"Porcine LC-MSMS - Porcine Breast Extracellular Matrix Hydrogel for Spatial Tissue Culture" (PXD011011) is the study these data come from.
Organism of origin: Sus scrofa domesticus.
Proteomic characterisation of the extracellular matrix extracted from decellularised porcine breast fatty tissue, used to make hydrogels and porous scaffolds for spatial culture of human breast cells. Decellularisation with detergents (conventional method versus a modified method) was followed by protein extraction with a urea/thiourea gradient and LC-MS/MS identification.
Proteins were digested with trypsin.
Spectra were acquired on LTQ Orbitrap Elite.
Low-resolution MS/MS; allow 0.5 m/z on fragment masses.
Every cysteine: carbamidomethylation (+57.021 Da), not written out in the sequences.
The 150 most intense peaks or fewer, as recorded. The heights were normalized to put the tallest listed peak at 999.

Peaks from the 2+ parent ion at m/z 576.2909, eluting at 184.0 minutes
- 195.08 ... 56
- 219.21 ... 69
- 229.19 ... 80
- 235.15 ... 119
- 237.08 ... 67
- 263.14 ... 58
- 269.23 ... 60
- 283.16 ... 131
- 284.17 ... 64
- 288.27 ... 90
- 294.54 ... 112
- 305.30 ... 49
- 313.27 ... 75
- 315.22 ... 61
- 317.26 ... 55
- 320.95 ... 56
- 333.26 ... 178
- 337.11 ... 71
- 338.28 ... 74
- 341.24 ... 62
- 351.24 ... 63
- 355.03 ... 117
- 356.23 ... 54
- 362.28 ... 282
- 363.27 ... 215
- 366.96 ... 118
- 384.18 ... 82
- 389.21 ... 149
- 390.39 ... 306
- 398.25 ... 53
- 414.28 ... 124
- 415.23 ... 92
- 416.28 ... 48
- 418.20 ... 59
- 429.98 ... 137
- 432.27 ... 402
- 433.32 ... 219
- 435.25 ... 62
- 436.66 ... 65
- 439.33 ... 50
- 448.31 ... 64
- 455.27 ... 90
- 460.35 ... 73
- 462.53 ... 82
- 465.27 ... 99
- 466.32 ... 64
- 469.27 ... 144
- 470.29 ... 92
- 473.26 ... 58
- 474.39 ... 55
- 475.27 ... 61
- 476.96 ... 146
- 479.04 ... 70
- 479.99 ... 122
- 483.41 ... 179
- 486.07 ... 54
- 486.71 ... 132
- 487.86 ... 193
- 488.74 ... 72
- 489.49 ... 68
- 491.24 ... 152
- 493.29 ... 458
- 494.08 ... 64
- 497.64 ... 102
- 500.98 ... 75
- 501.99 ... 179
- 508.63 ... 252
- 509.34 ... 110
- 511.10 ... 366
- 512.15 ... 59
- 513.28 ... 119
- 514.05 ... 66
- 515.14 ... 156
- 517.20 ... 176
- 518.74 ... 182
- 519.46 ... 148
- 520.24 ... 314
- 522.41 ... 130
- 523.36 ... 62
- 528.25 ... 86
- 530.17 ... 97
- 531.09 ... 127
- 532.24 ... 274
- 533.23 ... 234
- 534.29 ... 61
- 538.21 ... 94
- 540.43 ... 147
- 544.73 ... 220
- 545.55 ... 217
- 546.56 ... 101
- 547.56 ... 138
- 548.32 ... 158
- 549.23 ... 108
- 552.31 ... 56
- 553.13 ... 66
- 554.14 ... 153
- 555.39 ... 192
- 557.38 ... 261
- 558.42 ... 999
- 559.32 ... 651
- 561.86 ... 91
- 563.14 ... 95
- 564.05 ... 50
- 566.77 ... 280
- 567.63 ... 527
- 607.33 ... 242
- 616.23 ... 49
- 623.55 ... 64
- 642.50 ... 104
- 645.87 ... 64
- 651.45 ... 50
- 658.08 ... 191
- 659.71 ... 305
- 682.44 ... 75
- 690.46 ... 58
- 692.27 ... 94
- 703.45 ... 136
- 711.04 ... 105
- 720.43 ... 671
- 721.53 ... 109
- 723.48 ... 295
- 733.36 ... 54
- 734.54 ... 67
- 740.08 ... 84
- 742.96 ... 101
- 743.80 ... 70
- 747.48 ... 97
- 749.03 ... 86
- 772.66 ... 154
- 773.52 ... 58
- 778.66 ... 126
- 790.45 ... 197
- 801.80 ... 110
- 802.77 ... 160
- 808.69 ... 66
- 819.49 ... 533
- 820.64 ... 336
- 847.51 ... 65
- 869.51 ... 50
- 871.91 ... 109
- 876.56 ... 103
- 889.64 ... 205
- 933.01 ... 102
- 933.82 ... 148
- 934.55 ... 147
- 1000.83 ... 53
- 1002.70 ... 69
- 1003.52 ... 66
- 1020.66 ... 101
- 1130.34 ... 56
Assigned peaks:
mz,ion
219.21,y(2)
333.26,y(3)
432.27,y(4)
790.45,y(7)
889.64,y(8)
263.14,b(2)
362.28,b(3)
493.29,b(4)
607.33,b(5)
720.43,b(6)
819.49,b(7)
1020.66,b(9)
315.22,y(3)-18
414.28,y(4)-18
475.27,b(4)-18
235.15,a(2)
465.27,a(4)
567.63,precursor-18^2
721.53,b(6) 13C
820.64,b(7) 13C
Proposed peptide: DFVMNLVNSL [99%]
Formula: C51H82N12O16S
Monoisotopic mass: 1150.5692 Da
Explained intensity: 23%
Bond coverage: 8 of 9
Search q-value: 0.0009
Neutral mass: 1150.567 Da
Termini: one end was not made by the enzyme
Residues the ladder does not order: D1-F2